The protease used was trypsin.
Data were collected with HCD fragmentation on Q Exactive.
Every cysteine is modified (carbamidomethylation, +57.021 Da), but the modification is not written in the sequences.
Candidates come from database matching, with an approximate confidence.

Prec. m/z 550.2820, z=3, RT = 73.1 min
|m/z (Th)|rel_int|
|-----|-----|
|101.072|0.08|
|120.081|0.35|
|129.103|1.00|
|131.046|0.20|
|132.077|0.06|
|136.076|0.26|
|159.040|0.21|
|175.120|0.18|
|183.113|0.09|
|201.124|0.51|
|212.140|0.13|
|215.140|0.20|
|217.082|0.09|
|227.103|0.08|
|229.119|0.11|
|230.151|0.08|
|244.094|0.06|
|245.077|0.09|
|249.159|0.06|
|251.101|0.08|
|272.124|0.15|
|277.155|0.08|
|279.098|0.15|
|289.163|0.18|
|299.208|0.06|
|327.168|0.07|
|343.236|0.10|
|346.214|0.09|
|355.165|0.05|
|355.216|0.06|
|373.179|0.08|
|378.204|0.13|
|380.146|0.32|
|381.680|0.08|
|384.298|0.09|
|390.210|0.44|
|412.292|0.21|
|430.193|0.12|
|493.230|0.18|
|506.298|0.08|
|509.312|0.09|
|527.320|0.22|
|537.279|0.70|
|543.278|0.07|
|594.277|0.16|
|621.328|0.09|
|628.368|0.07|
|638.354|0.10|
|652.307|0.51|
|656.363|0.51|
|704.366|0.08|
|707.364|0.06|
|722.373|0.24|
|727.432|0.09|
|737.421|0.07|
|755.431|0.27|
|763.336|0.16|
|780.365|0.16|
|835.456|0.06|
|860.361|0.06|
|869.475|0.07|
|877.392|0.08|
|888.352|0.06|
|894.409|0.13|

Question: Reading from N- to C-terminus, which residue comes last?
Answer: Residue: arginine (R).

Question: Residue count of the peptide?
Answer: 14 residues in total.

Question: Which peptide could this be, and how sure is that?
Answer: KGLIDEVNQDFTNR - high

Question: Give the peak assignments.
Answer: y(4) at 537.279, y(5) at 652.307, b(6) at 656.363, int. ID-CO at 201.124, y(3) at 390.210, imm. F at 120.081, b(7) at 755.431, b(5) at 527.320, b(4) at 412.292, y(2) at 289.163, y(1) at 175.120, y(6) at 780.365, y(6)-NH3 at 763.336, y(7) at 894.409, int. ID at 229.119, b(6)-H2O at 638.354, int. DE-CO at 217.082, int. DE at 245.077, b(5)-H2O at 509.312, a(7) at 727.432, a(4) at 384.298, y(6)-H2O^2 at 381.680, y(3)-NH3 at 373.179, imm. Q at 101.072, a(6) at 628.368, b(8) at 869.475, b(7)-H2O at 737.421, b(3) at 299.208, int. QD at 244.094

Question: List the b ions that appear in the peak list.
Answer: b3, b4, b5, b6, b7 and b8.

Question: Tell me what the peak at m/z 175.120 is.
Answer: That peak, m/z 175.120, is y(1): the last residue (R), charge 1+.

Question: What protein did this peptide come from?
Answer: Fibrinogen alpha chain (FGA, P02671), residues 71 to 84.

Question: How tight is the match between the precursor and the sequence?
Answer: Theory gives m/z 550.2812; the error is then +1.5 ppm.